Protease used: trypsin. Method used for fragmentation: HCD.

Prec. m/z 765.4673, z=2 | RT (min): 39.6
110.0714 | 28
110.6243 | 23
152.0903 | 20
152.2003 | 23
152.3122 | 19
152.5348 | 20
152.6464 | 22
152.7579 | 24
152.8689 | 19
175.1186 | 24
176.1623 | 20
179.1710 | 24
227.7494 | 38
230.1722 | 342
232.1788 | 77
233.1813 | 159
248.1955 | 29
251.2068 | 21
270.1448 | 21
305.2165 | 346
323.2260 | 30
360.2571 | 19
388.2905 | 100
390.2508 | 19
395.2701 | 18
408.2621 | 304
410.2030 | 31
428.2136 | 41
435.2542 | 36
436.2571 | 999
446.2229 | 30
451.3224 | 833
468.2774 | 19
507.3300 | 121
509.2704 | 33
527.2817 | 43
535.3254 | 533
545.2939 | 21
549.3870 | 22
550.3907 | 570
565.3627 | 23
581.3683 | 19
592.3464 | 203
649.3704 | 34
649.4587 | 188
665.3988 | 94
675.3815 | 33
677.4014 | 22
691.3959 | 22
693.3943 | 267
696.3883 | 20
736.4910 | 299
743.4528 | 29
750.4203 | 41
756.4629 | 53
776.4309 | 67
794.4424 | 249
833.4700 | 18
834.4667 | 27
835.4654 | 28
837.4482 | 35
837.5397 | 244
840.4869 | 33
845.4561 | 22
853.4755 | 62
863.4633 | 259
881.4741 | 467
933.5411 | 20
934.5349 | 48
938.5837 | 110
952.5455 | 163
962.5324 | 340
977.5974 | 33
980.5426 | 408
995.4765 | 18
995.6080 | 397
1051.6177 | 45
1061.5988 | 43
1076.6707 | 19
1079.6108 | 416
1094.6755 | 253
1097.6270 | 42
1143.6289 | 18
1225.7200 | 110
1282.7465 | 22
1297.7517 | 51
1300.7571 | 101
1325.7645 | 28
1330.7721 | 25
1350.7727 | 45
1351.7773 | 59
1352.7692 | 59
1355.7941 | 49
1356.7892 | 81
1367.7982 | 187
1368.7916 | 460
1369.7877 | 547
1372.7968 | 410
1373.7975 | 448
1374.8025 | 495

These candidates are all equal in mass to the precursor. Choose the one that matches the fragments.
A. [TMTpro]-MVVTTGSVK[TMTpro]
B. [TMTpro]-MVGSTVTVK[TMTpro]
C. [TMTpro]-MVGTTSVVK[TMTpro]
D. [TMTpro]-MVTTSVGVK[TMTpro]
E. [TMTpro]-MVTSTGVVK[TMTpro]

C fits best. b and y ions matched: 8 for A, 10 for B, 16 for C, 8 for D and 10 for E.

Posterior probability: 99%
Peak labels:
305.2165  whole tag
408.2621  a(1)
436.2571  b(1)
451.3224  y(1)
507.3300  a(2)
535.3254  b(2)
550.3907  y(2)
592.3464  b(3)
649.4587  y(3)
665.3988  a(4)
675.3815  b(4)-H2O
693.3943  b(4)
736.4910  y(4)
756.4629  precursor-H2O^2
776.4309  b(5)-H2O
794.4424  b(5)
837.5397  y(5)
853.4755  a(6)
863.4633  b(6)-H2O
881.4741  b(6)
938.5837  y(6)
952.5455  a(7)
962.5324  b(7)-H2O
977.5974  y(7)-H2O
980.5426  b(7)
995.6080  y(7)
1051.6177  a(8)
1061.5988  b(8)-H2O
1076.6707  y(8)-H2O
1079.6108  b(8)
1094.6755  y(8)